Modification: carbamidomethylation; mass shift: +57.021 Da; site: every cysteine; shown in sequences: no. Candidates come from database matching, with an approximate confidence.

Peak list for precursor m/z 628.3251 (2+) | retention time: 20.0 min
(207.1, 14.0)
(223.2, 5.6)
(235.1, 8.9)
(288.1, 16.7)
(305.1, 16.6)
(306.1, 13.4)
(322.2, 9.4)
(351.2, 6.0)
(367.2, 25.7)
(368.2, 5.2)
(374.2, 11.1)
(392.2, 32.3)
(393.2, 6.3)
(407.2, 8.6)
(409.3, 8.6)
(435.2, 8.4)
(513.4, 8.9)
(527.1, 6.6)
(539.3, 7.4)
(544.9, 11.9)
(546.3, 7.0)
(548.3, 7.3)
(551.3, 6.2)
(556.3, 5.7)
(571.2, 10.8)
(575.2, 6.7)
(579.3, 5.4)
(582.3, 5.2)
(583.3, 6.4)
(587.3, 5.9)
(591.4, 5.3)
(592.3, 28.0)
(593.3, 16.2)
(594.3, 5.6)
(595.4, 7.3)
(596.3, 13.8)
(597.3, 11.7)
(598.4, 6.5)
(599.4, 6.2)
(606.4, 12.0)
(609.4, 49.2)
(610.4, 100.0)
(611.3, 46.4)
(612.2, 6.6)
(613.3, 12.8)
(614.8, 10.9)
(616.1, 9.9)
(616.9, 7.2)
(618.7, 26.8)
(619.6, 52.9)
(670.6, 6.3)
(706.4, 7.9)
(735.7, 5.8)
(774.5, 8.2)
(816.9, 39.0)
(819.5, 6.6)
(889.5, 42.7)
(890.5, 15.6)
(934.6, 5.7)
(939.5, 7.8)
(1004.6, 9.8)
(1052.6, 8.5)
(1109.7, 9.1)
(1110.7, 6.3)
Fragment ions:
b2-NH3 305.1
b2 322.2
y3 367.2
y3 isotope 368.2
b4 548.3
y5 595.4
parent-H2O(2+) 619.6
b6 774.5
y7-H2O 819.5
b7 889.5
b7 isotope 890.5
y8 934.6
b8 1052.6
b9 1109.7
b9 isotope 1110.7
Peptide: (fo)-HRPELIDYGK
Confidence: 75%
Not ruled out: another sequence or form - 25%

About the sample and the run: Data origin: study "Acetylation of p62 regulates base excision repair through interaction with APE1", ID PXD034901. Sample: Homo sapiens. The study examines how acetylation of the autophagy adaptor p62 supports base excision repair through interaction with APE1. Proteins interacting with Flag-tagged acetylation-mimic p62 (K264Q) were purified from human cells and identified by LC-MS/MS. Conditions of this sample: material: cells; genotype: Flag-p62 K264Q (acetylation-mimic) expression; treatment: pull-down bait Flag-p62-K264Q; extract: Flag-M2 affinity purification. The sample was digested using trypsin. Instrument: LTQ Orbitrap Elite, CID. Fragment masses are of low resolution, good to about 0.5 m/z.